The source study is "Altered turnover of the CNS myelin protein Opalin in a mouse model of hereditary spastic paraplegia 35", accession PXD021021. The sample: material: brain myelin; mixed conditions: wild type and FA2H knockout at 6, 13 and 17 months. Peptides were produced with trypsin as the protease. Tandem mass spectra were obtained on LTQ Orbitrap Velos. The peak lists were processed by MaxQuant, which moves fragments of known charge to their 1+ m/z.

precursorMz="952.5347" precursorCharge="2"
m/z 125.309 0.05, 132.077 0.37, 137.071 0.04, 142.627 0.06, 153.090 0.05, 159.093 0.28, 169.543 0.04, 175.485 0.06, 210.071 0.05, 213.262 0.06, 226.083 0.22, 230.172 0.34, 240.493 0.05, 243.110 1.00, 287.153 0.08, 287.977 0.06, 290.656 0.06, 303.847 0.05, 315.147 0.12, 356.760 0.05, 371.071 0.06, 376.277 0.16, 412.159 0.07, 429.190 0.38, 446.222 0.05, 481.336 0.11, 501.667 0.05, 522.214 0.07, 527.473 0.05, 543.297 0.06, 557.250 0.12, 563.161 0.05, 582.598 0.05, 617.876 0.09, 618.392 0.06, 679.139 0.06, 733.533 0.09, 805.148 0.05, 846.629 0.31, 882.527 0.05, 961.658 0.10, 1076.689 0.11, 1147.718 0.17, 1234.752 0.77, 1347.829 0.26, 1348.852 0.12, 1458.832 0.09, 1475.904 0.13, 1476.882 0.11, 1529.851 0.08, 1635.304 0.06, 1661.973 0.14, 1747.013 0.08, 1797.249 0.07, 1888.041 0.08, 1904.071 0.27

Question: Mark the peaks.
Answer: 159.093: imm(W) | 226.083: b2-NH3 | 230.172: cleaved tag | 243.110: b2 | 287.153: int. QW-CO | 315.147: int. QW | 376.277: y1 | 412.159: b3-NH3 | 429.190: b3 | 557.250: b4 | 617.876: y7++ | 733.533: y2 | 846.629: y3 | 961.658: y4 | 1076.689: y5 | 1147.718: y6 | 1234.752: y7 | 1347.829: y8 | 1475.904: y9 | 1661.973: y10 | 1904.071: precursor

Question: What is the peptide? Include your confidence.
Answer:
1. NQWQLSADDLK(+229.16)K(+229.16) (99%)

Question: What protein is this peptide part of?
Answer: 2',3'-cyclic-nucleotide 3'-phosphodiesterase (Cnp, P16330), residues 164 to 175.

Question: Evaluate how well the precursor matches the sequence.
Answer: Expected m/z 952.5357; deviation -1.1 ppm.